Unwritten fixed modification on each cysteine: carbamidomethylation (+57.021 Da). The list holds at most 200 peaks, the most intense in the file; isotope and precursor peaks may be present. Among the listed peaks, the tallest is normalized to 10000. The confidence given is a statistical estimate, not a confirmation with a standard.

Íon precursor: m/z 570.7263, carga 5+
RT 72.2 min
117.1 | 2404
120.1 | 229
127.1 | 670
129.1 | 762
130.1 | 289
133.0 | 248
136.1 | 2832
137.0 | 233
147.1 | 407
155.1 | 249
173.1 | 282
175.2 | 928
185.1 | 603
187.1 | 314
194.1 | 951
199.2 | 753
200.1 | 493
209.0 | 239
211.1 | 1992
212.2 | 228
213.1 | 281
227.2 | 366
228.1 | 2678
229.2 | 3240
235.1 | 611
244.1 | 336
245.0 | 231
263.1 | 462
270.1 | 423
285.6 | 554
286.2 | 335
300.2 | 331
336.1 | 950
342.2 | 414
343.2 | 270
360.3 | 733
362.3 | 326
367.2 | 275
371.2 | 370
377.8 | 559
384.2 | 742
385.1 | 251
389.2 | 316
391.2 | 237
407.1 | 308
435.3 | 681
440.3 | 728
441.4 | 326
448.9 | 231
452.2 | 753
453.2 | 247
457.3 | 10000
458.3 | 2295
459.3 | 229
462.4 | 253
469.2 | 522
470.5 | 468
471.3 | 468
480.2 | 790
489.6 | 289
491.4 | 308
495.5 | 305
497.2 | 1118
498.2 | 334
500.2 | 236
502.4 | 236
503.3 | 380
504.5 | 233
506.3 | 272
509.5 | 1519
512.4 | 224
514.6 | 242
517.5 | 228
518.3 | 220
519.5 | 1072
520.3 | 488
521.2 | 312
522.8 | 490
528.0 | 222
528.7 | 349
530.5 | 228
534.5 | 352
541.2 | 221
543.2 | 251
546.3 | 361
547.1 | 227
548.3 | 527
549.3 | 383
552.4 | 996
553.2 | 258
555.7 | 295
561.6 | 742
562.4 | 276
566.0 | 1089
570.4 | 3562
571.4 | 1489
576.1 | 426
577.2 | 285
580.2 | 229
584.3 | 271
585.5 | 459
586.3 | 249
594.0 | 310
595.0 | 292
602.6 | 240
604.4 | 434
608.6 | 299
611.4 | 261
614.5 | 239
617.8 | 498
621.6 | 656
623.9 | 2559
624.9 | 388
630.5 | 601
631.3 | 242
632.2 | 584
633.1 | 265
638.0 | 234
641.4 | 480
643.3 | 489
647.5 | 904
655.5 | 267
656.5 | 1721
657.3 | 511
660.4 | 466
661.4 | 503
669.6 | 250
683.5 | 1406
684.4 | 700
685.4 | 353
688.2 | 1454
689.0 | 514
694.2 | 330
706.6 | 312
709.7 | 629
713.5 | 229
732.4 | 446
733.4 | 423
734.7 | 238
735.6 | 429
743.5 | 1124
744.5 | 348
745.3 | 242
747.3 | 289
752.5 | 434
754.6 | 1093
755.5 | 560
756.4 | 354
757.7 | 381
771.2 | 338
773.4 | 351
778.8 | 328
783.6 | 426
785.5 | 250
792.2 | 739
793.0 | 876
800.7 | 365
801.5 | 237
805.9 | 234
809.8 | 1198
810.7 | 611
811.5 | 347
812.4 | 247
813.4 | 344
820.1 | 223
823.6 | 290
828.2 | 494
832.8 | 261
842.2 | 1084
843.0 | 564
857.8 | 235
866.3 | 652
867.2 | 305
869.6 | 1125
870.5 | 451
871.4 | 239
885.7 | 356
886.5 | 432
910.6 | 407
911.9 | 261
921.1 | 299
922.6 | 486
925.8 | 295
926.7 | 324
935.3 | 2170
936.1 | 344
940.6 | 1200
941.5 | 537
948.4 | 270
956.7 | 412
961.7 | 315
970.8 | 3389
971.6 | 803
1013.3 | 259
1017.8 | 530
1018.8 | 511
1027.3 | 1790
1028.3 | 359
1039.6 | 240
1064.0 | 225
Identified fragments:
457.3  y4
229.2  y4^2
136.1  imm Y
228.1  b2
458.3  y4 M+1
211.1  b2-NH3
683.5  y6
940.6  y9
869.6  y8
497.2  b5
754.6  y7
552.4  y5-H2O
175.2  y1
360.3  y3
684.4  y6 M+1
755.5  y7 M+1
941.5  y9 M+1
498.2  b5 M+1
553.2  y5-H2O M+1
Interpretation: VQPGDNIYLGRKPTGTLVADALLPGKR (very strong, 99%)
Modifications: none | Elemental formula: C127H213N37O37 | Monoisotopic mass: 2848.5923 Da | Precursor mass error: +1.0 ppm | Cleavages seen: 9 of 26 | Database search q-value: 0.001

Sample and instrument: The study covers Rhizobium sp. Leaf68 and Sphingomonas sp. Leaf257. Enzyme: trypsin. Fragmentation was carried out by HCD, with Orbitrap Fusion as the instrument. Expect fragment mass errors of up to 0.5 m/z.